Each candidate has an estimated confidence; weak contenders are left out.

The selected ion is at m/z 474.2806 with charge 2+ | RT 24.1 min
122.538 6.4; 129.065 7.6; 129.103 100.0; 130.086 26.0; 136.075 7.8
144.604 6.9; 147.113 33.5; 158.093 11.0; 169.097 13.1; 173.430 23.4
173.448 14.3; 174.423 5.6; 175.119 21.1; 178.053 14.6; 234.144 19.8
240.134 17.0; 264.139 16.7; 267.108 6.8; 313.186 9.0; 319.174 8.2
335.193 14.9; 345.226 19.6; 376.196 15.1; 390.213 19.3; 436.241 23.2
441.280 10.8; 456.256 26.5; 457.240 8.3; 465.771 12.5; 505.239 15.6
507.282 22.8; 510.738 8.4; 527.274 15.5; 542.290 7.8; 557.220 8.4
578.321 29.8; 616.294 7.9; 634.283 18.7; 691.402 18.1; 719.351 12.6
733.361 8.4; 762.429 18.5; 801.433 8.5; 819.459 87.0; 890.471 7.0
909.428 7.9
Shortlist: {"KGALAATTSK": "firm, 99%"}
Mods: none
Error: +2.0 ppm
Bond coverage: 9 of 9
Source protein: Leucine-rich repeat-containing protein 46 (Lrrc46, Q9DAP0)
Position in protein: 295-304
Taxon: Mus musculus
Order not shown by the fragments: none
Fragment annotation:
int GA: 129.065
y1-H2O+: 129.103
y1-NH3+: 130.086
y1+: 147.113
b2-NH3+: 169.097
y2+: 234.144
b3-NH3+: 240.134
int GALA: 313.186
y3+: 335.193
y4+: 436.241
b5+: 441.280
prec-NH3++: 465.771
y5+: 507.282
y6+: 578.321
y7+: 691.402
y8+: 762.429
b9+: 801.433
y9+: 819.459

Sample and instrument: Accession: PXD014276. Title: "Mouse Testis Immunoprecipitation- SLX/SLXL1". Origin (species): Mus musculus. Recorded for this sample: material: testis lysate; treatment: SLX/SLXL1 antibody immunoprecipitation. Proteolysis was carried out with trypsin. Fragmentation method: HCD.